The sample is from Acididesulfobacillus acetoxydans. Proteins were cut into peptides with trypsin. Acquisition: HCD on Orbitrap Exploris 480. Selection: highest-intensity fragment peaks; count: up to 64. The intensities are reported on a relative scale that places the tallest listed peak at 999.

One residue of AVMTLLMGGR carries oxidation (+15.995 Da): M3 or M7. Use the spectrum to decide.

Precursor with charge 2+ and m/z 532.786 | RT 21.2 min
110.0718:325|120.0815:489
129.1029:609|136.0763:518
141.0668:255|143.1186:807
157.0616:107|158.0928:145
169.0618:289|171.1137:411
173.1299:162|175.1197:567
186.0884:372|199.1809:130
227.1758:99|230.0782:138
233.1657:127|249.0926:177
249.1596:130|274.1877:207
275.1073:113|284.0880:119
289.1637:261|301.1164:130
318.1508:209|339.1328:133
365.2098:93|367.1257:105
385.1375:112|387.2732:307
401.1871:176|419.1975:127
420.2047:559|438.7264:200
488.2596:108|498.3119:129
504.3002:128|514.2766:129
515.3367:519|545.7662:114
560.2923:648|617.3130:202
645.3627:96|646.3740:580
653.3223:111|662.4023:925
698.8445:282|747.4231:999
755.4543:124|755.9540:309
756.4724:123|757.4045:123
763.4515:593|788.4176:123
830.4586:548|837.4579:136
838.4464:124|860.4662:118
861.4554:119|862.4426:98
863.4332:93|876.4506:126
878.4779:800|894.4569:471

Answer: M3 (AVM[+15.9949]TLLMGGR). It is M3, and not M7, that fits y4 at 420.2047, y6 at 646.3740 and y7 at 747.4231.

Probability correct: 95%
Fragment ions: 175.1197 y1, 289.1637 y3, 420.2047 y4, 646.3740 y6, 747.4231 y7, 894.4569 y8, 171.1137 b2, 318.1508 b3, 419.1975 b4, 645.3627 b6, 158.0928 y1-NH3, 365.2098 y7-H2O++, 830.4586 y8-CH4SO, 876.4506 y8-H2O, 438.7264 y8-H2O++, 488.2596 y9-H2O++, 401.1871 b4-H2O, 514.2766 b5-H2O, 143.1186 a2
Likely co-fragmented peptide: ANDTFQLVR, charge 2, m/z 532.28; its peaks: 186.0884 b2, 274.1877 y2, 301.1164 b3, 387.2732 y3, 515.3367 y4, 662.4023 y5, 763.4515 y6, 878.4779 y7